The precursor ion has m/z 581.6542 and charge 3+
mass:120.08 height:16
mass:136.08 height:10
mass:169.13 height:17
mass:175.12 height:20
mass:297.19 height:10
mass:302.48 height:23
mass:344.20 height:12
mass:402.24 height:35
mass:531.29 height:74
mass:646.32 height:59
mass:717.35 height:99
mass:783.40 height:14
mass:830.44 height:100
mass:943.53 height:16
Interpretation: AGPVFTNILLADEINR, probability 90%
PTMs: none
Formula: C78H127N21O24
Precursor error: +2.6 ppm
Intensity explained: 88%
Neutral mass: 1741.941 Da
Order taken from the database: A1-I8, I14-N15
What each peak is:
ion	m/z
y1	175.12
y3	402.24
y4	531.29
y5	646.32
y6	717.35
y7	830.44
y8	943.53
b8-17	783.40
internal PVF	344.20
imm. F	120.08

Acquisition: Sample species: Microbacterium sp. Digest: trypsin. For these measurements the instrument was Q Exactive HF.